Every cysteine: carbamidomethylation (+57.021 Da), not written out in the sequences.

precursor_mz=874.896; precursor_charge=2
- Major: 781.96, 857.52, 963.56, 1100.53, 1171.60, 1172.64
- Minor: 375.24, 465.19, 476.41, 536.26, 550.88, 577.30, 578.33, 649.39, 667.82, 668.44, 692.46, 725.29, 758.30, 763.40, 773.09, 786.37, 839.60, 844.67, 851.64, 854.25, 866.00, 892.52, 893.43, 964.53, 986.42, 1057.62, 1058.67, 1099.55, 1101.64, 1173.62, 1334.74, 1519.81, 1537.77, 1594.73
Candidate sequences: {"ADIDYAHAEADTTYGK(+8.01)": "99%"}
Mods: a heavy SILAC label on K16
Chemical formula: C69[13C]6H109N17[15N]2O29
Share of listed intensity explained: 91%
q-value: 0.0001
Source protein: Small ribosomal subunit protein uS3 (rpsC, A6QJ86)
Location: 179-194
Observed mass: 1747.777 Da
Residues the ladder does not order: A1-D2
What each peak is: 375.24 = y3 | 476.41 = y4 | 577.30 = y5 | 692.46 = y6 | 763.40 = y7 | 892.52 = y8 | 963.56 = y9 | 1100.53 = y10 | 550.88 = y10^2 | 1171.60 = y11 | 1334.74 = y12 | 667.82 = y12^2 | 725.29 = y13^2 | 781.96 = y14^2 | 649.39 = b6 | 786.37 = b7 | 857.52 = b8 | 986.42 = b9 | 1057.62 = b10 | 1172.64 = b11 | 1537.77 = b14 | 1594.73 = b15 | 773.09 = y14-H2O^2 | 1519.81 = b14-H2O | 758.30 = a7 | 866.00 = precursor-H2O^2 | 893.43 = y8+i | 964.53 = y9+i | 1058.67 = b10+i | 1101.64 = y10+i | 1173.62 = b11+i

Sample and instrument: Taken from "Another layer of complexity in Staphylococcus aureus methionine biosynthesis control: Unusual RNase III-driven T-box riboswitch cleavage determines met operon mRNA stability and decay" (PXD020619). Sample species: Staphylococcus aureus subsp. aureus str. Newman. Proteins were proteolysed with trypsin. MS/MS fragmentation: CID. The fragment scans are low resolution (about ±0.5 m/z).